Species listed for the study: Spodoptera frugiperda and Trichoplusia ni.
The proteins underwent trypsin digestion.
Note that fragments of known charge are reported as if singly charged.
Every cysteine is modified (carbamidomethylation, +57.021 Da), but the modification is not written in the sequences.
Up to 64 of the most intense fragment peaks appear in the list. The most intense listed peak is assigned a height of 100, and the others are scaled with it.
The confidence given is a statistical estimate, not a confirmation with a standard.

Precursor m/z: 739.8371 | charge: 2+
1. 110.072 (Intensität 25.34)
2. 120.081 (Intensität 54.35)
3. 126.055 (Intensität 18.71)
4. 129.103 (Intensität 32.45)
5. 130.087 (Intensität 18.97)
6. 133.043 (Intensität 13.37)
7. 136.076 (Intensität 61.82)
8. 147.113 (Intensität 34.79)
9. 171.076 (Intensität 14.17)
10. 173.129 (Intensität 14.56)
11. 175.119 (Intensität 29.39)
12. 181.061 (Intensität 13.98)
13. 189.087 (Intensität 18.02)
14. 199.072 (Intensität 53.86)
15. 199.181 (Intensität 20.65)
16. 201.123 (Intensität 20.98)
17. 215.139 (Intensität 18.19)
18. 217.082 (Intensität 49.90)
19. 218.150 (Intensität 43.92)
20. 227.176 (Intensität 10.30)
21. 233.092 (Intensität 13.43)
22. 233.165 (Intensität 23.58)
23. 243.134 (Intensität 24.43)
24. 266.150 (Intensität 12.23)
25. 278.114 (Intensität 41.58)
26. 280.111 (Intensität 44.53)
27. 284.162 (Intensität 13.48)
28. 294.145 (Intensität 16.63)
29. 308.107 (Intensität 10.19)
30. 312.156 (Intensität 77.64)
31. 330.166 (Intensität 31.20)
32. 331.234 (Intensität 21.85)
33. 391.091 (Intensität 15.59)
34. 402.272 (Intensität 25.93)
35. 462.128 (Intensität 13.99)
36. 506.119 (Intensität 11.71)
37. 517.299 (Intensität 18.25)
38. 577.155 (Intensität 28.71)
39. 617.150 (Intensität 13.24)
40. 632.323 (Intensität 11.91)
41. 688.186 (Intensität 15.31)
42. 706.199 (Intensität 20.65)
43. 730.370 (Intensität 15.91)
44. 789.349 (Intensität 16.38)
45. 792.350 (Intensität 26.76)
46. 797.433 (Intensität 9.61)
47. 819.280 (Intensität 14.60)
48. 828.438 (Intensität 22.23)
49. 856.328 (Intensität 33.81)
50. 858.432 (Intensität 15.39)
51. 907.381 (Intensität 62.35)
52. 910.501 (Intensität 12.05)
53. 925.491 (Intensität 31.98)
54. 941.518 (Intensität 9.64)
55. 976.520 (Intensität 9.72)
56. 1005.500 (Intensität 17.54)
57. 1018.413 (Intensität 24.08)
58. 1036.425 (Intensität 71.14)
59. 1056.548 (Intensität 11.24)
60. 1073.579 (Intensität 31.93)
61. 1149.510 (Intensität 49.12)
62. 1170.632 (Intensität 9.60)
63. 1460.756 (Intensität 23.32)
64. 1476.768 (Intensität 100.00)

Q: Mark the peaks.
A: b3-H2O = 312.156; y9 = 1036.425; y8 = 907.381; b2-H2O = 199.072; b2 = 217.082; y10 = 1149.510; y2 = 218.150; y1 = 147.113; y1-H2O = 129.103; b3 = 330.166; y7 = 792.350; y4 = 402.272; y9-H2O = 1018.413; y3 = 331.234; y2-NH3 = 201.123; y1-NH3 = 130.087; y5 = 517.299; a2 = 189.087; internal-DCD = 391.091; internal-CDDA = 462.128; C(cam) immonium = 133.043; y6 = 632.323; internal-DCDD = 506.119

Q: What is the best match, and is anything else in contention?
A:
- ESILEDCDDAIAK | almost certain, 99%

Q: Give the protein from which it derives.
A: Protein detached (LOC118277991, A0A9R0E073, Spodoptera frugiperda), residues 1041 to 1053; the same sequence is also encoded elsewhere (other genes: 1).

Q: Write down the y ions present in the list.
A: y1, y2, y3, y4, y5, y6, y7, y8, y9 and y10.